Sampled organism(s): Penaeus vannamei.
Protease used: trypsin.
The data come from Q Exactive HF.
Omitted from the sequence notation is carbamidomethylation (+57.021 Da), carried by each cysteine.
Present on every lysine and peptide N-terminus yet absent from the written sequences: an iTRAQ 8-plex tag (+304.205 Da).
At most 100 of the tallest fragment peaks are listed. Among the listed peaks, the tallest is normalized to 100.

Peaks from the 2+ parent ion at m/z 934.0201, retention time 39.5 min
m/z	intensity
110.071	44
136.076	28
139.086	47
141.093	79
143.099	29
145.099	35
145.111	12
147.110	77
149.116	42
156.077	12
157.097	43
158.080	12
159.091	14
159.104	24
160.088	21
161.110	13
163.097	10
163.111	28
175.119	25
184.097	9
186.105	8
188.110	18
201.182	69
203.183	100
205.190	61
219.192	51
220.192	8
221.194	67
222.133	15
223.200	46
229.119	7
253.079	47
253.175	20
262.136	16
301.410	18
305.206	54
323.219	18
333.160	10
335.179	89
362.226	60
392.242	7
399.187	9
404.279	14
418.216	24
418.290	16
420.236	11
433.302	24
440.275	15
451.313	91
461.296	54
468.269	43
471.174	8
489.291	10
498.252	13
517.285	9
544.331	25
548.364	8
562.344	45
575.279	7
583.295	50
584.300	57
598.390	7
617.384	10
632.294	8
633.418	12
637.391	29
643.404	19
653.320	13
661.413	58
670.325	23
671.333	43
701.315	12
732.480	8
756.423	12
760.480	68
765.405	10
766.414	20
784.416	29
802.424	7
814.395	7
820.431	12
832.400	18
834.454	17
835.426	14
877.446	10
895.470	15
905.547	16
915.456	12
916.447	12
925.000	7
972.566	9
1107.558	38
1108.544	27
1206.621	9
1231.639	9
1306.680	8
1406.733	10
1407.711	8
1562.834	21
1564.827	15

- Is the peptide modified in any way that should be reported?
  No reportable modification.

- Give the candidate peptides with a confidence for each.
  GVTVVPDEEWK
Est. probability: 0.99
Lower-ranked matches: -

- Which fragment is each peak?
  159.091 -> imm(W); 362.226 -> b1; 433.302 -> a2; 451.313 -> y1; 461.296 -> b2; 544.331 -> b3-H2O; 562.344 -> b3; 633.418 -> a4; 637.391 -> y2; 643.404 -> b4-H2O; 661.413 -> b4; 732.480 -> a5; 760.480 -> b5; 895.470 -> y4; 925.000 -> parent-H2O^2; 972.566 -> b7; 1107.558 -> y6; 1206.621 -> y7; 1406.733 -> y9

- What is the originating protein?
  Uncharacterized protein (C7M84_004809, A0A423TJE9), residues 67 to 77.

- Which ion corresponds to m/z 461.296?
  The ion b2 accounts for m/z 461.296: the first 2 residues (GV), charge 1+.

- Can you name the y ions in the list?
  y1, y2, y4, y6, y7 and y9.